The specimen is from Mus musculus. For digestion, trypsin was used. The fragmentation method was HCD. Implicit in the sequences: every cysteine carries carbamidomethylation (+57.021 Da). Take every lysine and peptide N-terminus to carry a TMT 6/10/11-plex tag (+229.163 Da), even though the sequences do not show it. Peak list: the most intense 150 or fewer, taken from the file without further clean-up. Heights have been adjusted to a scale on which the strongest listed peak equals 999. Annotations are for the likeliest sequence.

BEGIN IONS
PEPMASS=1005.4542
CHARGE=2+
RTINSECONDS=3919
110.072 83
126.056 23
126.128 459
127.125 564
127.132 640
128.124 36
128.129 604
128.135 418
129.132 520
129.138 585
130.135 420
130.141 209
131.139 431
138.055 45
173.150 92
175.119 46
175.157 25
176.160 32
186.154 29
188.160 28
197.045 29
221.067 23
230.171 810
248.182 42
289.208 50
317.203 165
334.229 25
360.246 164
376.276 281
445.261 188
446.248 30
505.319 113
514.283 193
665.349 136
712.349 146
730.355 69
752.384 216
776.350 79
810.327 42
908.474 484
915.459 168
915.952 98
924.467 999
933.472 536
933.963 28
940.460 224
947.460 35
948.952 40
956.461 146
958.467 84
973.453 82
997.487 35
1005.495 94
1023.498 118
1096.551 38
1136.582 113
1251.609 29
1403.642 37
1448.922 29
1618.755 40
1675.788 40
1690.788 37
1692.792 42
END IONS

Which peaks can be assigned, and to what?
376.28 → y1+
505.32 → y2+
665.35 → y3+
752.38 → y4+
908.47 → y6+
1023.50 → y7+
1136.58 → y8+
1251.61 → y9+
317.20 → b1+
445.26 → b2+
514.28 → b3-H3PO4+
776.35 → b5-H3PO4+
810.33 → b5-CH4SO+
289.21 → a1+
956.46 → parent-H3PO4++
973.45 → parent-CH4SO++
230.17 → tag ion
126.13 → tag reporter
127.13 → tag reporter
127.13 → tag reporter
128.12 → tag reporter
128.13 → tag reporter
128.14 → tag reporter
129.13 → tag reporter
129.14 → tag reporter
130.14 → tag reporter
130.14 → tag reporter
131.14 → tag reporter

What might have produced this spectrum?
SQS(+79.97)M(+15.99)DIDGVSCEK (very high, 99%)